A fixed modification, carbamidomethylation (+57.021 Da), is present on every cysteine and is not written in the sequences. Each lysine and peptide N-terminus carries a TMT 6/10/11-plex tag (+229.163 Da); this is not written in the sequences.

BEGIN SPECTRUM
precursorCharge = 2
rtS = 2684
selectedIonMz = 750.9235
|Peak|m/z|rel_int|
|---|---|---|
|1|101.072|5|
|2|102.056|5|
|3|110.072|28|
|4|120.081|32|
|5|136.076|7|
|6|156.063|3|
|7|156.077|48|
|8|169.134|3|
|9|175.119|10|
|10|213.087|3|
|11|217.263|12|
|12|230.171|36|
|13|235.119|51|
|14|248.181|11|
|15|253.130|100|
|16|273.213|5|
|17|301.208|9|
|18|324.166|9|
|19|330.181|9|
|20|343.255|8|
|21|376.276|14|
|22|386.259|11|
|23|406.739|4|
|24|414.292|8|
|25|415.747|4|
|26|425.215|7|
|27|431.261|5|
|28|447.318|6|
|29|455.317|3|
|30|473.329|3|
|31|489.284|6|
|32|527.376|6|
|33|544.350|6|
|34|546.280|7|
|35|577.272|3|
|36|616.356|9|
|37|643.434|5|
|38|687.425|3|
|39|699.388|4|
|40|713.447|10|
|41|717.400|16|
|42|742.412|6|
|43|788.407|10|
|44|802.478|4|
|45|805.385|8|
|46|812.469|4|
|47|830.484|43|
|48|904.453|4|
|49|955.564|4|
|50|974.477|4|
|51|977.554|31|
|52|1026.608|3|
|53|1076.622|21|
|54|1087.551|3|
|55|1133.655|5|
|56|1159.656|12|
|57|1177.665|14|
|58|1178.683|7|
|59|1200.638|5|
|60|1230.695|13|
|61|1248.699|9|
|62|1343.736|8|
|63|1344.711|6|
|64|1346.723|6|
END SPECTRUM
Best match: ALLADIEAHYR (confidence 0.99)
Modified residues: only the fixed ones
Elemental formula: C65[13C]4H110N17[15N]O19
Calculated monoisotopic mass: 1499.8299 Da
Matched intensity: 22%
Bond coverage: 7 of 10
Measured neutral mass: 1499.832 Da
Matched peaks:
ion	m/z
imm E	102.06
imm H	110.07
imm Y	136.08
y1	175.12
whole tag	230.17
a1	273.21
b1	301.21
b2	414.29
b3	527.38
y4	546.28
b5	713.45
precursor-NH3 2+	742.41
y6	788.41
b7	955.56
y8	974.48
b8	1026.61
y9	1087.55
y10	1200.64

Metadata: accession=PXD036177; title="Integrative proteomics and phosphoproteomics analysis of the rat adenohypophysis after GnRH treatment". The sample under study is from Rattus norvegicus. Sample conditions: material: adenohypophysis; multiplexed conditions: negative control and GnRH (gonadorelin) treated. Digestion enzyme: trypsin. Run on Q Exactive HF, fragmented with HCD.